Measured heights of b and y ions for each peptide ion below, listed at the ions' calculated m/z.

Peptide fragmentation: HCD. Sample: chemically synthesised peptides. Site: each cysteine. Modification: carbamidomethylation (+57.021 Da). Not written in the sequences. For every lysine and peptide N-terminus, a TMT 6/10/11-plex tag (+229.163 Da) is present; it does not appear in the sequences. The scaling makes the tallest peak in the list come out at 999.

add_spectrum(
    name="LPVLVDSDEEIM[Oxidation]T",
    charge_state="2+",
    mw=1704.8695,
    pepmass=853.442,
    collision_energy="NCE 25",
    moz=[267.101, 343.254, 380.185, 509.228, 539.375, 638.270, 652.460, 751.528, 866.555, 953.587, 955.356, 1068.614, 1167.509, 1197.656, 1326.699, 1363.630, 1439.783],
    y=[999, 230, 300, 30, 240, 20, 270, 619, 280, 140, 10, 200, 10, 210, 819, 20, 709],
    ion=["y2", "b1", "y3", "y4", "b3", "y5", "b4", "b5", "b6", "b7", "y8", "b8", "y10", "b9", "b10", "y12", "b11"]
)

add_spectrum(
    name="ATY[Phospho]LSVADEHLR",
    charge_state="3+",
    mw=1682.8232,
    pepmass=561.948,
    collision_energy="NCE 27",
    moz=[175.119, 213.135, 277.656, 288.203, 301.207, 335.169, 370.688, 402.255, 420.222, 425.262, 463.738, 520.280, 554.305, 645.285, 669.331, 698.821, 740.369, 755.363, 758.369, 839.437, 845.401, 926.469, 944.469, 1015.506, 1130.533, 1259.576],
    y=[80, 30, 70, 60, 10, 120, 430, 40, 290, 110, 270, 10, 160, 320, 450, 60, 999, 290, 320, 120, 430, 160, 80, 30, 30, 20],
    ion=["y1", "y3 2+", "y4 2+", "y2", "b1", "y5 2+", "y6 2+", "b2", "y7 2+", "y3", "y8 2+", "y9 2+", "y4", "b3", "y5", "b10 2+", "y6", "b11 2+", "b4", "y7", "b5", "y8", "b6", "b7", "b8", "b9"]
)

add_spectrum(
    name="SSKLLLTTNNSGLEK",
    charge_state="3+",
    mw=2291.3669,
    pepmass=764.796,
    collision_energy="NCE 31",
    moz=[317.202, 376.276, 381.250, 437.792, 494.334, 505.318, 550.876, 601.400, 618.402, 651.924, 675.424, 708.945, 761.492, 762.456, 765.966, 809.482, 837.993, 874.576, 876.499, 894.535, 945.077, 959.057, 987.660, 990.542, 1091.589, 1100.744, 1192.637, 1201.792, 1302.840, 1305.721, 1418.805],
    y=[42, 458, 83, 250, 874, 458, 999, 666, 166, 416, 666, 583, 42, 583, 666, 458, 291, 83, 375, 250, 42, 208, 125, 375, 333, 166, 458, 125, 42, 208, 83],
    ion=["b1", "y1", "b3 2+", "b4 2+", "b5 2+", "y2", "b6 2+", "b7 2+", "y3", "b8 2+", "y4", "b9 2+", "b3", "y5", "b10 2+", "b11 2+", "b12 2+", "b4", "y6", "b13 2+", "y13 2+", "b14 2+", "b5", "y7", "y8", "b6", "y9", "b7", "b8", "y10", "y11"]
)

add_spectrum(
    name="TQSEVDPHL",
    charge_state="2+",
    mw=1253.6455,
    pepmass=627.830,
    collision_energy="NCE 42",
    moz=[269.161, 331.218, 366.214, 459.276, 546.308, 675.351, 774.419, 889.446, 986.499],
    y=[999, 240, 430, 250, 210, 709, 170, 939, 30],
    ion=["y2", "b1", "y3", "b2", "b3", "b4", "b5", "b6", "b7"]
)

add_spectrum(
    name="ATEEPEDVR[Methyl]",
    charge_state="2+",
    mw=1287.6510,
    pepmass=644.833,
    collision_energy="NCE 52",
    moz=[189.135, 288.203, 301.207, 402.255, 531.298, 629.325, 660.340],
    y=[709, 999, 240, 160, 210, 30, 130],
    ion=["y1", "y2", "b1", "b2", "b3", "y5", "b4"]
)

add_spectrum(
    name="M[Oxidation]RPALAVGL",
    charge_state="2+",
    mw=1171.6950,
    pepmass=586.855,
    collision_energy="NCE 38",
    moz=[132.102, 189.123, 288.192, 351.202, 377.206, 407.744, 443.263, 492.797, 521.307, 533.307, 640.403, 796.504, 814.481, 885.518, 984.586],
    y=[430, 999, 270, 140, 30, 190, 659, 340, 320, 60, 90, 270, 70, 180, 50],
    ion=["y1", "y2", "y3", "b4 2+", "b1", "b5 2+", "b6 2+", "b7 2+", "b8 2+", "b2", "y7", "y8", "b5", "b6", "b7"]
)

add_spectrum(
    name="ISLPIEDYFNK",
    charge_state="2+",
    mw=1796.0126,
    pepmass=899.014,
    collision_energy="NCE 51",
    moz=[343.254, 376.276, 430.286, 490.319, 543.370, 637.387, 640.423, 753.507, 800.450, 997.577],
    y=[839, 150, 999, 100, 190, 50, 20, 10, 20, 10],
    ion=["b1", "y1", "b2", "y2", "b3", "y3", "b4", "b5", "y4", "b7"]
)

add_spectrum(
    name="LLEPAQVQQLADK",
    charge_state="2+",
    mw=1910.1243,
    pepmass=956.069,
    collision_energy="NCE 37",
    moz=[343.254, 376.276, 456.338, 491.303, 562.340, 585.381, 663.883, 675.424, 682.434, 753.471, 803.482, 881.529, 931.541, 980.598, 1030.609, 1108.656, 1158.668, 1229.705, 1236.715, 1326.758, 1349.799, 1420.836, 1455.800, 1535.863, 1568.885],
    y=[629, 789, 519, 200, 290, 999, 30, 200, 70, 120, 140, 260, 180, 130, 120, 80, 60, 40, 80, 350, 50, 30, 70, 60, 60],
    ion=["b1", "y1", "b2", "y2", "y3", "b3", "y10 2+", "y4", "b4", "b5", "y5", "b6", "y6", "b7", "y7", "b8", "y8", "y9", "b9", "y10", "b10", "b11", "y11", "b12", "y12"]
)

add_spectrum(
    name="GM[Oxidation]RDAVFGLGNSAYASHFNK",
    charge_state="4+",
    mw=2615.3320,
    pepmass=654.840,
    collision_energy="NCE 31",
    moz=[353.181, 376.276, 387.727, 431.243, 466.761, 490.319, 548.293, 596.821, 627.327, 637.387, 660.658, 682.353, 684.349, 709.681, 712.860, 725.869, 728.378, 761.388, 774.446, 797.912, 842.919, 861.478, 871.447, 878.438, 921.954, 932.515, 956.499],
    y=[61, 424, 454, 212, 121, 605, 121, 91, 363, 999, 121, 61, 30, 91, 121, 151, 61, 575, 212, 61, 272, 212, 121, 303, 424, 151, 61],
    ion=["b4 2+", "y1", "y4 2+", "y5 2+", "y6 2+", "y2", "y7 2+", "b9 2+", "y9 2+", "y3", "b17 3+", "b11 2+", "y10 2+", "b18 3+", "y11 2+", "b12 2+", "y18 3+", "b13 2+", "y4", "y13 2+", "b14 2+", "y5", "y14 2+", "b15 2+", "b16 2+", "y6", "y16 2+"]
)

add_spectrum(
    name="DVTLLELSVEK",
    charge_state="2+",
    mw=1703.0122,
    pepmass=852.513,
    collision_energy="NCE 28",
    moz=[345.197, 376.276, 444.266, 505.318, 545.313, 604.387, 658.397, 691.419, 771.481, 804.503, 900.524, 933.545, 1013.608, 1046.630, 1100.640, 1159.714, 1260.761, 1328.751, 1359.830],
    y=[290, 999, 360, 350, 320, 190, 490, 529, 450, 759, 509, 519, 390, 400, 220, 160, 200, 170, 80],
    ion=["b1", "y1", "b2", "y2", "b3", "y3", "b4", "y4", "b5", "y5", "b6", "y6", "b7", "y7", "b8", "y8", "y9", "b10", "y10"]
)

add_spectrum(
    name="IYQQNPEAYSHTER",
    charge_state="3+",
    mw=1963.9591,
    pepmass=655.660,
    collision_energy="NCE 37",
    moz=[175.119, 271.638, 304.162, 315.154, 343.254, 396.685, 405.209, 432.204, 506.318, 542.268, 545.252, 629.300, 634.376, 762.435, 792.363, 863.401, 876.478, 992.443, 1089.496, 1203.539],
    y=[959, 60, 110, 30, 629, 40, 140, 50, 959, 150, 160, 350, 999, 519, 460, 799, 539, 280, 729, 60],
    ion=["y1", "y4 2+", "y2", "y5 2+", "b1", "y6 2+", "y3", "y7 2+", "b2", "y4", "y9 2+", "y5", "b3", "b4", "y6", "y7", "b5", "y8", "y9", "y10"]
)

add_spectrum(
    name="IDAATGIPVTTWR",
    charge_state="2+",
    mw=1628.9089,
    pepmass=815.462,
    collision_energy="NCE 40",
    moz=[175.119, 343.254, 361.198, 458.281, 462.246, 529.318, 563.294, 600.355, 662.362, 701.403, 758.425, 759.415, 871.509, 872.499, 929.520, 968.561, 1030.568, 1067.630, 1101.605, 1172.642, 1287.669],
    y=[569, 310, 170, 999, 90, 330, 80, 270, 20, 190, 839, 509, 400, 190, 90, 20, 70, 20, 70, 290, 120],
    ion=["y1", "b1", "y2", "b2", "y3", "b3", "y4", "b4", "y5", "b5", "b6", "y6", "b7", "y7", "y8", "b8", "y9", "b9", "y10", "y11", "y12"]
)

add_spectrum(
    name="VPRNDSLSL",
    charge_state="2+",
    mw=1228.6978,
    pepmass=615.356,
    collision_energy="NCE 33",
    moz=[132.102, 219.134, 329.239, 348.721, 406.235, 449.751, 506.293, 549.809, 582.393, 811.462, 898.494, 901.474, 1011.578],
    y=[50, 240, 380, 50, 999, 170, 190, 320, 10, 10, 10, 240, 30],
    ion=["y1", "y2", "b1", "b4 2+", "b5 2+", "b6 2+", "b7 2+", "b8 2+", "b3", "b5", "b6", "y8", "b7"]
)